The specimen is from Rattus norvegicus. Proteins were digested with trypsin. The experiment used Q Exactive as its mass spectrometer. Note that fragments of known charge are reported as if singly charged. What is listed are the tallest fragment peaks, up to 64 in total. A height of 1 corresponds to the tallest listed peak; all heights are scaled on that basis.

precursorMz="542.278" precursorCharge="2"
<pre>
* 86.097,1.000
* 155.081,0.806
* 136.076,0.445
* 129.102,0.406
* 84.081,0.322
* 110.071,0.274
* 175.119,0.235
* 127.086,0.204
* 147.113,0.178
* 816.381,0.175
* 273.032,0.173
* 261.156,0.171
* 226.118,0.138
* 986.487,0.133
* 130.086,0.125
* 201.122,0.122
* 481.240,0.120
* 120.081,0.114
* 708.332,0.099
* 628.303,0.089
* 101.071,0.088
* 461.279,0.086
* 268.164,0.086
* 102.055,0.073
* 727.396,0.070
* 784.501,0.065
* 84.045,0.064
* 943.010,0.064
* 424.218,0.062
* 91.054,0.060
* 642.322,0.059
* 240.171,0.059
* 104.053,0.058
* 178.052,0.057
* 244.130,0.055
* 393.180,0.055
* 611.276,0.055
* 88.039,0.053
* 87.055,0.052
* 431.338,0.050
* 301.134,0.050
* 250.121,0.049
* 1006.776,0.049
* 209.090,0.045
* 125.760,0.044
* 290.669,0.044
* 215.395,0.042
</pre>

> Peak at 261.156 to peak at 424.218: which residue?
Spacing 163.062 -> tyrosine (Y), residue mass 163.063.

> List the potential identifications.
PGISTFGYNK
Confidence: 0.99
Competing matches: nothing close

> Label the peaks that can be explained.
mz,ion
84.08,imm K-NH3
86.10,imm L/I
87.06,imm N
120.08,imm F
127.09,a2
129.10,y1-H2O
130.09,y1-NH3
136.08,imm Y
147.11,y1
155.08,b2
201.12,internal-IS
240.17,a3
244.13,y2-NH3
261.16,y2
268.16,b3
424.22,y3
481.24,y4
611.28,y5-NH3
628.30,y5
642.32,b7-H2O
816.38,y7
986.49,y9

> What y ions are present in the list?
y1, y2, y3, y4, y5, y7 and y9.

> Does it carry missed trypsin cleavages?
No site was missed.

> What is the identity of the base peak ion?
Assignment for m/z 86.097: imm L/I, i.e. the immonium ion of leucine or isoleucine.